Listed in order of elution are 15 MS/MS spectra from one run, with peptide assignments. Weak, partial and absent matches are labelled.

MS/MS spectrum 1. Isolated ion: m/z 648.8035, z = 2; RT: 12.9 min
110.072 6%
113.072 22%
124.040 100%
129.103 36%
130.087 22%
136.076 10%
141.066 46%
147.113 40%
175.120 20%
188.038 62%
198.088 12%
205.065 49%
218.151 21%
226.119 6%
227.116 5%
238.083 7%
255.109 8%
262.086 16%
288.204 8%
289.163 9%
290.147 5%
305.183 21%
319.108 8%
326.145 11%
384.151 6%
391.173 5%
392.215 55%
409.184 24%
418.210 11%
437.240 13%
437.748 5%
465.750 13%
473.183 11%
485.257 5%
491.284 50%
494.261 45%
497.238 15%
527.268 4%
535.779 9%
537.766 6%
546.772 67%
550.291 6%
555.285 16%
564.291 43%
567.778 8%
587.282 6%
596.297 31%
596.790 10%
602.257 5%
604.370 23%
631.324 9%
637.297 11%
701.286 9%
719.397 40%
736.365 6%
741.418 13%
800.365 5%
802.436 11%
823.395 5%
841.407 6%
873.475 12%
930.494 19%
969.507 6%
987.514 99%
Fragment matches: none
Best candidate: none found

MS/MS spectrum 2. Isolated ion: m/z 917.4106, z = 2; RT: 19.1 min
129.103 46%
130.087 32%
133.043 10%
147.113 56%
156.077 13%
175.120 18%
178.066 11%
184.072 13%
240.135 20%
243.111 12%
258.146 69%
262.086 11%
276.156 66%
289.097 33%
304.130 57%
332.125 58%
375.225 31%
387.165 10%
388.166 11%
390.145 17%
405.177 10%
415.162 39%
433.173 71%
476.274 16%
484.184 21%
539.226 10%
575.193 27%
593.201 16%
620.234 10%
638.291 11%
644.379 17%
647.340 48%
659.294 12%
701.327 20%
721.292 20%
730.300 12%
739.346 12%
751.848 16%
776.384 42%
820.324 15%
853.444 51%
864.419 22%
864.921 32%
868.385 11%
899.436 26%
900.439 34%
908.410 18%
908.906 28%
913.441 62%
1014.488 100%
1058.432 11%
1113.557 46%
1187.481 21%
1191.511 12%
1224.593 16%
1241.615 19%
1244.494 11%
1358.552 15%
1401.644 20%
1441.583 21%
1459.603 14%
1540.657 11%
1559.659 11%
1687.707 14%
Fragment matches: 129.10 is y1-H2O, 130.09 is y1-NH3, 133.04 is Imm-C(cam), 147.11 is y1, 258.15 is y2-H2O, 262.09 is internal-TC(cam), 276.16 is y2, 289.10 is internal-C(cam)Q, 304.13 is a3, 332.13 is b3, 375.23 is y3, 388.17 is internal-C(cam)QV, 390.15 is internal-TC(cam)Q, 405.18 is a4, 415.16 is b4-H2O, 433.17 is b4, 476.27 is y4, 575.19 is b5-H2O, 593.20 is b5, 647.34 is y6, 701.33 is y12^2, 721.29 is b13-H2O^2, 730.30 is b13^2, 751.85 is y13^2, 776.38 is y7, 820.32 is b7, 908.41 is p-H2O^2, 908.91 is p-H2O^2 isotope, 913.44 is y8, 1014.49 is y9, 1058.43 is b9, 1113.56 is y10, 1187.48 is b10, 1224.59 is y11-NH3, 1241.62 is y11, 1244.49 is b11, 1358.55 is b12, 1401.64 is y12, 1441.58 is b13-H2O, 1459.60 is b13, 1540.66 is b14-H2O, 1687.71 is b15
Best candidate: N(-nh3)SFTC(cam)QVTHEGNTVEK
ID confidence: about even

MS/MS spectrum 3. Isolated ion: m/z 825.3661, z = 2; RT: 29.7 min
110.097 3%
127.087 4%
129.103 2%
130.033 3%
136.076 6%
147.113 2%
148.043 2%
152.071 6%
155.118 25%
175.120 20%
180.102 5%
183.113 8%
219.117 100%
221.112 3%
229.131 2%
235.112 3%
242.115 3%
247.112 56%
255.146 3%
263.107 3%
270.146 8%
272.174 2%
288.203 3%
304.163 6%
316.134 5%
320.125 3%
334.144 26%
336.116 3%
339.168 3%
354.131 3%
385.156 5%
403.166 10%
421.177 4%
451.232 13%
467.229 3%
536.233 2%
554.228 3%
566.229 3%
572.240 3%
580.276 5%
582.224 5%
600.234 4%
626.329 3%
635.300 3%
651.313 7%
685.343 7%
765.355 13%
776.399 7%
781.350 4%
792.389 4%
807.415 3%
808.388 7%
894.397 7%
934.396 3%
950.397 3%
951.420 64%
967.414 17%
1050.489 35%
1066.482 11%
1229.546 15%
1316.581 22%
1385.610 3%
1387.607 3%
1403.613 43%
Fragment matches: 136.08 is Imm-Y, 175.12 is y1, 235.11 is a2, 263.11 is b2, 304.16 is y2, 451.23 is y3, 572.24 is a5, 580.28 is y4, 582.22 is b5-H2O, 600.23 is b5, 651.31 is y5, 765.36 is y6, 894.40 is y7, 934.40 is y8-NH3, 951.42 is y8, 1050.49 is y9, 1387.61 is y12
Best candidate: M(diox)VSSYVGENAEFER
ID confidence: highly likely
Calculated mass: 1648.7039 Da; Matched intensity: 30%; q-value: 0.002; Source protein: Succinyl-CoA:3-ketoacid coenzyme A transferase 1, mitochondrial (OXCT1, P55809)

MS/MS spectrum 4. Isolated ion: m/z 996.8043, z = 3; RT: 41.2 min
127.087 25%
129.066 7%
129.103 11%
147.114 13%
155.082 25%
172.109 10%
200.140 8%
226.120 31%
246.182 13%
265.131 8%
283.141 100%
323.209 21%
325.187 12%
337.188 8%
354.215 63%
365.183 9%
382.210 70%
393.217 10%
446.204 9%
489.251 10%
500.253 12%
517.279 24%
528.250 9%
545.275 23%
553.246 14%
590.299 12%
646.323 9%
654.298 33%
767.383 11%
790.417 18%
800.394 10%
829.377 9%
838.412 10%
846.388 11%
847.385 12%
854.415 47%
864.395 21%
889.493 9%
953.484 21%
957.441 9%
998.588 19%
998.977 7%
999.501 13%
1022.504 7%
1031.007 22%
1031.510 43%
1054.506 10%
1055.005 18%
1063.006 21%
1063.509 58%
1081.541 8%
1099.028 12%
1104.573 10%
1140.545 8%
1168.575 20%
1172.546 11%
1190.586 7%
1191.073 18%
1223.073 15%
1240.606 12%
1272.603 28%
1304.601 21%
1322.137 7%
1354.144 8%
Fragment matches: 127.09 is a2, 129.10 is y1-H2O, 147.11 is y1, 155.08 is b2, 226.12 is internal-PQ, 246.18 is y2, 265.13 is b3-H2O, 283.14 is b3, 323.21 is internal-PPK, 325.19 is internal-PQV, 354.22 is a4, 365.18 is b4-NH3, 382.21 is b4, 393.22 is y3, 489.25 is y4-CH4SO, 517.28 is a5, 528.25 is b5-NH3, 545.28 is b5, 553.25 is y4, 590.30 is y5-CH4SO, 646.32 is b6, 654.30 is y5, 767.38 is y6, 790.42 is y7-CH4SO, 854.42 is y7, 953.48 is y8, 1081.54 is y9, 1104.57 is y10-CH4SO, 1168.58 is y10
Best candidate: GPQVYTMAPPKEEM(diox)TQSQVSITC(cam)M(ox)VK
ID confidence: about even

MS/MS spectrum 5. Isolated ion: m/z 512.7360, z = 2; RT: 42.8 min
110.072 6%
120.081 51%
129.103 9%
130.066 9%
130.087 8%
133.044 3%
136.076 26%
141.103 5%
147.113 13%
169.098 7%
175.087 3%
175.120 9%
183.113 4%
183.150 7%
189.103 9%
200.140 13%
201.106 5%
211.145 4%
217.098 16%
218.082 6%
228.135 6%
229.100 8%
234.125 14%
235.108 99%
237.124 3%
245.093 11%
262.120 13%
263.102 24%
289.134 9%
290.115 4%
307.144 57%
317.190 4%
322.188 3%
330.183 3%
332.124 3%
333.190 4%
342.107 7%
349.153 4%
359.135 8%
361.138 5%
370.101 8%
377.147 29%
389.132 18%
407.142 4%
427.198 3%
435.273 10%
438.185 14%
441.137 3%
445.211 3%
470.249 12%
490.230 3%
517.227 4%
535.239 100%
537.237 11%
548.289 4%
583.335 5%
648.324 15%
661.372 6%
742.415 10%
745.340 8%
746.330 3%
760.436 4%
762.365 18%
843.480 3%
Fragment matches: 120.08 is Imm-F, 129.10 is y1-H2O, 130.09 is y1-NH3, 133.04 is Imm-C(cam), 147.11 is y1, 183.15 is internal-LP-CO, 200.14 is internal-NL-CO, 201.11 is internal-PM-CO, 211.15 is internal-LP, 228.14 is internal-NL, 229.10 is internal-PM, 234.13 is internal-FN-CO, 235.11 is a2, 245.09 is b2-H2O, 262.12 is internal-FN, 263.10 is b2, 289.13 is y2-H2O, 290.12 is y2-NH3, 307.14 is y2, 349.15 is a3, 359.14 is b3-H2O, 377.15 is b3, 389.13 is internal-PMC(cam), 438.19 is y3, 490.23 is b4, 517.23 is y4-H2O, 535.24 is y4, 648.32 is y5, 745.34 is y6-NH3, 762.37 is y6
Best candidate: N(deam)FNLPMC(cam)K
ID confidence: almost certain
Calculated mass: 1023.4518 Da; Matched intensity: 72%; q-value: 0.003; Source protein: Succinyl-CoA:3-ketoacid coenzyme A transferase 1, mitochondrial (OXCT1, P55809)

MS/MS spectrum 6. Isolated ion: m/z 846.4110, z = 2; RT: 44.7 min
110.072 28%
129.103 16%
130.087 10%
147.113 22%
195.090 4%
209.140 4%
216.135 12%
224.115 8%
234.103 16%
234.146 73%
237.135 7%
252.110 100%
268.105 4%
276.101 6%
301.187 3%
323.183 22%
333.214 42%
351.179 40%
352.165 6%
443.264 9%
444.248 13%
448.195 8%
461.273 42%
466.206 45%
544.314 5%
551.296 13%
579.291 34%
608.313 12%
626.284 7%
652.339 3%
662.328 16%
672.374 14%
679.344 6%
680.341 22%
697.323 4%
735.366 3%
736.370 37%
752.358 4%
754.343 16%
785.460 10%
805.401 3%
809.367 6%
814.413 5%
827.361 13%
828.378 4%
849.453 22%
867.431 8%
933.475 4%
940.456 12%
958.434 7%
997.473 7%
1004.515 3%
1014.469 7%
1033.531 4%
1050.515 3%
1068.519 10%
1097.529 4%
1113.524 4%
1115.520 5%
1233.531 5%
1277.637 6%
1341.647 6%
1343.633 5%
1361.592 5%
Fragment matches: 110.07 is Imm-H, 129.10 is y1-H2O, 130.09 is y1-NH3, 147.11 is y1, 195.09 is internal-GH, 209.14 is internal-HV-CO, 216.14 is y2-H2O, 224.12 is a3, 234.10 is b3-H2O, 234.15 is y2, 237.14 is internal-HV, 252.11 is b3, 276.10 is internal-M(ox)Q, 323.18 is a4, 333.21 is y3, 351.18 is b4, 352.17 is internal-HVD, 443.26 is y4-H2O, 444.25 is y4-NH3, 448.20 is b5-H2O, 461.27 is y4, 466.21 is b5, 544.31 is y5-CH4SO, 551.30 is a6, 579.29 is b6, 608.31 is y5, 652.34 is a7, 662.33 is b7-H2O, 672.37 is y7-CH4SO, 679.34 is y6, 680.34 is b7, 736.37 is y7, 814.41 is p-CH4SO^2, 849.45 is y8, 1113.52 is y10, 1277.64 is y12-CH4SO, 1341.65 is y12
Best candidate: GGHVDLTM(diox)LGAM(ox)QVSK
ID confidence: highly likely
Calculated mass: 1690.8018 Da; Matched intensity: 81%; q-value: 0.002; Source protein: Succinyl-CoA:3-ketoacid coenzyme A transferase 1, mitochondrial (OXCT1, P55809)

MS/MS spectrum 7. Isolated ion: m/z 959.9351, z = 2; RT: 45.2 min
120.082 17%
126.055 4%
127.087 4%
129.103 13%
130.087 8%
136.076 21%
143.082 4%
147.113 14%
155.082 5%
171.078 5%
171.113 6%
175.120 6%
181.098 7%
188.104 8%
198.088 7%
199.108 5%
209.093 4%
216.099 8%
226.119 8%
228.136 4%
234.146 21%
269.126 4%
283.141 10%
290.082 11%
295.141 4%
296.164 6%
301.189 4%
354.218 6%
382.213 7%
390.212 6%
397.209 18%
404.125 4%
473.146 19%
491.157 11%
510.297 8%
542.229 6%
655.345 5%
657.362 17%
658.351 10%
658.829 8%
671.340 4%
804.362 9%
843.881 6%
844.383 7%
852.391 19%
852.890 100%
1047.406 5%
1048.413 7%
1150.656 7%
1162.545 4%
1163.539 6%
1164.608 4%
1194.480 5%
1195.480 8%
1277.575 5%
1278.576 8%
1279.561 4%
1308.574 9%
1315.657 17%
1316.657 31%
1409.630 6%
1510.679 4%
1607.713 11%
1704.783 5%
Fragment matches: 120.08 is Imm-F, 129.10 is y1-H2O, 130.09 is y1-NH3, 136.08 is Imm-Y, 147.11 is y1, 188.10 is a2, 198.09 is b2-H2O, 216.10 is b2, 234.15 is y2, 295.14 is b3-H2O, 296.16 is internal-TPP, 397.21 is y3, 510.30 is y4, 542.23 is internal-PPTMD, 657.36 is y5, 843.88 is y15-NH3^2, 844.38 is y15-NH3^2 isotope, 852.39 is y15^2, 1162.55 is y10, 1163.54 is y10 isotope, 1277.58 is y11
Best candidate: NTPPTMDTDGS(-h2o)YFLYSK
ID confidence: less likely
Other contenders: NTPPTMDT(-h2o)DGSYFLYSK (less likely); NTPPTMDTD(-h2o)GSYFLYSK (less likely)

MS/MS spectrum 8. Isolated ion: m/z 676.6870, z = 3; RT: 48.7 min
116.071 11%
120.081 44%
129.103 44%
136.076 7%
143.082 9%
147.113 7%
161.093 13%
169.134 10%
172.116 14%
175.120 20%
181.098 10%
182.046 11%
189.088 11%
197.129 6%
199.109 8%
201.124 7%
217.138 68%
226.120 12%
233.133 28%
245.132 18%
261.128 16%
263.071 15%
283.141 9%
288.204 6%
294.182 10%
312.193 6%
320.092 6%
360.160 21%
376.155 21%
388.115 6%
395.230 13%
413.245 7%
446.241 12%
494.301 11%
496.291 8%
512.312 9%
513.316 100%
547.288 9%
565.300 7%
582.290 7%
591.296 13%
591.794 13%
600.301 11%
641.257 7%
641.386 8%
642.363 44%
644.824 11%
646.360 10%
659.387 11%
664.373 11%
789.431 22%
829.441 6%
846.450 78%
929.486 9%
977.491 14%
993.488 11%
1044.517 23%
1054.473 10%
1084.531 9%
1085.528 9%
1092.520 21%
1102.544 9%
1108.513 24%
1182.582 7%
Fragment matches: 120.08 is Imm-F, 129.10 is y1-H2O, 147.11 is y1, 161.09 is a2, 189.09 is b2, 446.24 is y4, 565.30 is b6-H2O, 591.30 is y11-H2O^2, 591.79 is y11-NH3^2, 600.30 is y11^2, 664.37 is b7-H2O, 1084.53 is y10-H2O, 1085.53 is y10-H2O isotope, 1102.54 is y10
Best candidate: STPTLT(-h2o)VFPPSTEELQGNK
ID confidence: less likely
Other contenders: STPT(-h2o)LTVFPPSTEELQGNK (less likely); S(-h2o)TPTLTVFPPSTEELQGNK (less likely); ST(-h2o)PTLTVFPPSTEELQGNK (less likely)

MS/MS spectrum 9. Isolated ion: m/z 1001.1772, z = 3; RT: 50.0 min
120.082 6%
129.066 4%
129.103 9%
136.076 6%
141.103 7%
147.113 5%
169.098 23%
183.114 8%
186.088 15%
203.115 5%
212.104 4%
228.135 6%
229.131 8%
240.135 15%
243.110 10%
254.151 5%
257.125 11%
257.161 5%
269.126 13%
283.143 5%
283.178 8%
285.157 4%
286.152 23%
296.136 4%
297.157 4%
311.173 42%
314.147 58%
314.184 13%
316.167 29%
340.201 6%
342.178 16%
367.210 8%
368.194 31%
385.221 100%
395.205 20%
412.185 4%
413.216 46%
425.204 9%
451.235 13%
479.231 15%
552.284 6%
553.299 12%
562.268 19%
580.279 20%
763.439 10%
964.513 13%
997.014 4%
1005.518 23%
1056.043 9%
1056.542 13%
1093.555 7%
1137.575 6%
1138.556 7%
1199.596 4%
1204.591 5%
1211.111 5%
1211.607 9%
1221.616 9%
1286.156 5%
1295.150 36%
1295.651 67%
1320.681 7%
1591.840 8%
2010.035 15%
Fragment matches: 120.08 is Imm-F, 129.07 is b2, 129.10 is y1-H2O, 136.08 is Imm-Y, 147.11 is y1, 186.09 is b3, 228.14 is internal-AGV, 229.13 is a4, 243.11 is internal-GGAG, 254.15 is internal-GVP, 257.13 is b4, 285.16 is internal-GAGV, 286.15 is a5, 296.14 is b5-H2O, 314.15 is b5, 316.17 is internal-PAF, 385.22 is a6, 395.21 is b6-H2O, 413.22 is b6, 425.20 is y3, 479.23 is internal-PAFY, 553.30 is y4, 580.28 is internal-PAFYT, 763.44 is y6, 964.51 is y9, 1005.52 is y19^2, 1056.04 is y20^2, 1056.54 is y20^2 isotope, 1093.56 is y10, 1137.58 is y21^2, 1204.59 is y11-NH3, 1211.11 is y22^2, 1211.61 is y22^2 isotope, 1221.62 is y11, 1286.16 is y24-H2O^2, 1295.15 is y24^2, 1295.65 is y24^2 isotope, 1320.68 is y12, 1591.84 is y15, 2010.04 is y19
Best candidate: AGGAGVPAFYTPTGYGTLVQEGGSPIKYN(deam)K
ID confidence: almost certain
Calculated mass: 3000.4869 Da; Matched intensity: 71%; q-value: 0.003; Source protein: Succinyl-CoA:3-ketoacid coenzyme A transferase 1, mitochondrial (OXCT1, P55809)

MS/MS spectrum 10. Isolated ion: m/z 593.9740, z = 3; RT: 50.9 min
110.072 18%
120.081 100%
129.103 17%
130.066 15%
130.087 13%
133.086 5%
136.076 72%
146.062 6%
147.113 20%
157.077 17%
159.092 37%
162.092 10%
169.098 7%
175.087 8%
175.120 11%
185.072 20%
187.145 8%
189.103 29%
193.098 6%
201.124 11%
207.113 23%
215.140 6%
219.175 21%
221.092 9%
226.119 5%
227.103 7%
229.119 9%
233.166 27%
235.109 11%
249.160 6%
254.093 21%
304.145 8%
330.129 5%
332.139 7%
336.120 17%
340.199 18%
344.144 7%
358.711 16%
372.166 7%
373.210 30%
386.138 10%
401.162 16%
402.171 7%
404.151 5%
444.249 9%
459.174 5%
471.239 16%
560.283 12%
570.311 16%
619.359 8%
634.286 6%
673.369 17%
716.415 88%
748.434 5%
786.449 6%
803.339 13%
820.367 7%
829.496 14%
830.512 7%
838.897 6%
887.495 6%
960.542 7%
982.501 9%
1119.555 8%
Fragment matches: 129.10 is y1-H2O, 130.09 is y1-NH3, 136.08 is Imm-Y, 147.11 is y1, 159.09 is Imm-W, 193.10 is a2, 221.09 is b2, 336.12 is b3, 340.20 is internal-PGK(cam), 358.71 is y6^2, 372.17 is internal-ANW, 471.24 is internal-PGK(cam)M, 570.31 is internal-PGK(cam)MV, 619.36 is y5, 634.29 is b6, 716.42 is y6, 803.34 is b7-NH3, 820.37 is b7, 829.50 is y7, 960.54 is y8
Best candidate: YGDLANWMIPGK(cam)MVK
ID confidence: about even
Other contenders: YGDLANWMIPGKM(cam)VK (less likely)

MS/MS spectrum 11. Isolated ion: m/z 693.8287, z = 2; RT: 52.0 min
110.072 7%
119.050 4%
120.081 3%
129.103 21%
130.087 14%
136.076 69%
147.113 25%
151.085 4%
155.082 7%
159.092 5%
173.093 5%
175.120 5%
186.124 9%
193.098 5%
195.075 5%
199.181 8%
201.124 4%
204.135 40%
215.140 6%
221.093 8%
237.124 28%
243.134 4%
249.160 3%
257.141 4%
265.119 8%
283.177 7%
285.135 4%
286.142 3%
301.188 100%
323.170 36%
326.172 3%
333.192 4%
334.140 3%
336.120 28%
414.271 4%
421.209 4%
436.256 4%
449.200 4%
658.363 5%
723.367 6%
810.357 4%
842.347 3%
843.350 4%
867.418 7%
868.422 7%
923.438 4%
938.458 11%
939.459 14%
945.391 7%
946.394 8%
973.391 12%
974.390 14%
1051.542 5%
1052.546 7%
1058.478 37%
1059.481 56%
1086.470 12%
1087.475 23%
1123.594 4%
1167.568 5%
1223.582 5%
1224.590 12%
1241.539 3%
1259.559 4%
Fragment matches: none
Best candidate: unidentified

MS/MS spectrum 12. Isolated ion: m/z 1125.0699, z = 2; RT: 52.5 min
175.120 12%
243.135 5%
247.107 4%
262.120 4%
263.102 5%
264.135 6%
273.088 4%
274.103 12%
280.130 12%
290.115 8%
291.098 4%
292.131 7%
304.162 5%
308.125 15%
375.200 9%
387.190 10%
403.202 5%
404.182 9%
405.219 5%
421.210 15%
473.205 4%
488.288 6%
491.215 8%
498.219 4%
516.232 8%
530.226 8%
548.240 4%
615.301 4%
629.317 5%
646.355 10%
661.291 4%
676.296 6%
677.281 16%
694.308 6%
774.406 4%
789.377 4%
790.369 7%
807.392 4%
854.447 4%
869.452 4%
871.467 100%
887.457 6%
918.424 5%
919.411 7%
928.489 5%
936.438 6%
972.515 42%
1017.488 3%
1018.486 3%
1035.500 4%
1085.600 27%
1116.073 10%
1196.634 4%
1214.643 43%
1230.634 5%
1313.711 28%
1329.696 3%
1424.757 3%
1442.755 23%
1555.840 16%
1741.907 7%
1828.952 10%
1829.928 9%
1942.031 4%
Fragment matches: none
Best candidate: unidentified

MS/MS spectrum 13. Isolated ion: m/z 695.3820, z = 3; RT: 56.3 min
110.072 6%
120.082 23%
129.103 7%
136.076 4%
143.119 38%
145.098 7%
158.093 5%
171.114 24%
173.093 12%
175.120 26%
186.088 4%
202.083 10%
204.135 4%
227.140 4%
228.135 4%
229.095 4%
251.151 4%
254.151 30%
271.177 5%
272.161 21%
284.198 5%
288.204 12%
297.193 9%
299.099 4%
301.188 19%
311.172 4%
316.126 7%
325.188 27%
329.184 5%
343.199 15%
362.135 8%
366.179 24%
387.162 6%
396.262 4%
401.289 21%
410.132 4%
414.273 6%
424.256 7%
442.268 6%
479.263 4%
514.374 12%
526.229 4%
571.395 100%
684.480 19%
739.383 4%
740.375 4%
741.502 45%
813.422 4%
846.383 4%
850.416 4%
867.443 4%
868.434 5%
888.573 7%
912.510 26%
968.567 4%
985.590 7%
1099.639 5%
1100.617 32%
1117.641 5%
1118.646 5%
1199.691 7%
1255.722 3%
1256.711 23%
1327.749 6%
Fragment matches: 120.08 is Imm-F, 143.12 is a2, 145.10 is internal-TA-CO, 158.09 is y1-NH3, 171.11 is b2, 173.09 is internal-TA, 175.12 is y1, 186.09 is internal-NA, 202.08 is internal-SN, 228.14 is internal-AGV, 229.10 is internal-NN, 254.15 is b3-H2O, 271.18 is y2-NH3, 272.16 is b3, 284.20 is internal-LGL, 288.20 is y2, 316.13 is internal-SNN, 325.19 is b4-H2O, 343.20 is b4, 387.16 is internal-SNNA, 401.29 is y3, 414.27 is a5, 424.26 is b5-H2O, 442.27 is b5, 514.37 is y4, 571.40 is y5, 684.48 is y6, 739.38 is b8-H2O, 741.50 is y7, 813.42 is y16-NH3^2, 867.44 is b10-H2O, 888.57 is y8, 968.57 is y9-NH3, 985.59 is y9, 1100.62 is y10, 1199.69 is y11, 1256.71 is y12, 1327.75 is y13
Best candidate: GLTAVSNNAGVDN(-nh3)FGLGLLLR
ID confidence: more likely than not

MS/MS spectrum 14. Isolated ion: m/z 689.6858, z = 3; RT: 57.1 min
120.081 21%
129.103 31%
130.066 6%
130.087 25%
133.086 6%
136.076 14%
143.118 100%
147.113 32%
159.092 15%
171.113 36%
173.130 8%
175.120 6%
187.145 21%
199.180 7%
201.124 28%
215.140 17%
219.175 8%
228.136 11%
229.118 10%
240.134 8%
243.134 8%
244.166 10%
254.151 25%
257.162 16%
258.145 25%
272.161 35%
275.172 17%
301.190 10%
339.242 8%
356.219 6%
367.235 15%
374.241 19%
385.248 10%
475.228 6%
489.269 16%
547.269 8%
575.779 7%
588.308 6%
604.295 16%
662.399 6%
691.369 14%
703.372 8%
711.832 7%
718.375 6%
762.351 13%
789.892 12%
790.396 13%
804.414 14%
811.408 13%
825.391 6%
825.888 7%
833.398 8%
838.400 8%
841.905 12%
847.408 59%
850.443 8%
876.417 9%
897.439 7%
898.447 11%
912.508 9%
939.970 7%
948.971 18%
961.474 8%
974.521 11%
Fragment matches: 129.10 is y1-H2O, 130.09 is y1-NH3, 143.12 is a2, 147.11 is y1, 159.09 is Imm-W, 171.11 is b2, 173.13 is internal-TV-CO, 187.15 is internal-LT-CO, 201.12 is internal-TV, 215.14 is internal-LT, 228.14 is internal-VQ, 244.17 is a3, 254.15 is b3-H2O, 257.16 is y2-H2O, 258.15 is y2-NH3, 272.16 is b3, 275.17 is y2, 367.24 is b4-H2O, 374.24 is y3, 385.25 is b4, 489.27 is y4, 604.30 is y5, 703.37 is y6, 804.41 is y7, 833.40 is y14-NH3^2, 841.91 is y14^2, 898.45 is y15^2, 939.97 is y16-H2O^2, 948.97 is y16^2, 974.52 is y9
Best candidate: GLTLIELWEGLTVDDVQK with a calcium ion in place of two protons (+37.947 Da) (unlocalised)
ID confidence: highly likely
Source protein: Succinyl-CoA:3-ketoacid coenzyme A transferase 1, mitochondrial (OXCT1, P55809)

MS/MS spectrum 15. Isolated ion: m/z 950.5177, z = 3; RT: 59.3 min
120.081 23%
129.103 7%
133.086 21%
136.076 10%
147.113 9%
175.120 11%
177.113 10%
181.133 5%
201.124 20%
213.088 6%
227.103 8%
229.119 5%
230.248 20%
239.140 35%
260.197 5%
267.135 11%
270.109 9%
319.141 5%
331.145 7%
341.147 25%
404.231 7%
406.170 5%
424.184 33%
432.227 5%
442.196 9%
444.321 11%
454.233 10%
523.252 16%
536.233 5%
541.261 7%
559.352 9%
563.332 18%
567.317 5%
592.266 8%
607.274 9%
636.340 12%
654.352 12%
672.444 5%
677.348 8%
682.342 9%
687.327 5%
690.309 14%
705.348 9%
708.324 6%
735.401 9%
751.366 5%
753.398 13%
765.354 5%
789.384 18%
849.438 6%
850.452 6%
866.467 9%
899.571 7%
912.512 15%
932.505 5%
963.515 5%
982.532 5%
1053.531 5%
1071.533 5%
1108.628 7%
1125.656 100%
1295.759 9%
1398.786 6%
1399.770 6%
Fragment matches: 120.08 is Imm-F, 129.10 is y1-H2O, 147.11 is y1, 201.12 is a2, 229.12 is b2, 260.20 is y2, 319.14 is internal-GGFG, 331.15 is internal-GLC(cam), 341.15 is internal-PEN, 424.18 is internal-PD(-h2o)GAT, 444.32 is y4, 454.23 is internal-IPEN, 523.25 is internal-PD(-h2o)GATV, 559.35 is y5, 563.33 is y10^2, 567.32 is internal-PENLI, 682.34 is internal-PENLID, 751.37 is b8, 899.57 is y8, 963.52 is b10, 1108.63 is y10-NH3, 1125.66 is y10, 1295.76 is y12
Best candidate: DIPD(-h2o)GATVLVGGFGLC(cam)GIPENLIDALLK
ID confidence: less likely
Other contenders: DIPDGAT(-h2o)VLVGGFGLC(cam)GIPENLIDALLK (less likely)

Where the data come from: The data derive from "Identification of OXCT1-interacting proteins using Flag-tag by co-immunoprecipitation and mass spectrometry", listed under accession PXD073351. The sample originates from Homo sapiens. The study asks how the ketone body enzyme OXCT1, which enters the nucleus after glucose deprivation, acts in liver cancer cells and affects immunotherapy response. Flag-tagged OXCT1 or empty vector was expressed in Huh7 cells with or without glucose deprivation, and interacting proteins were identified by Flag immunoprecipitation and mass spectrometry. Recorded for this sample: strain: Huh7; material: cells; extract: Flag immunoprecipitate, in-gel trypsin digest. Digestion enzyme: trypsin. Which instrument and fragmentation? Q Exactive HF-X and HCD.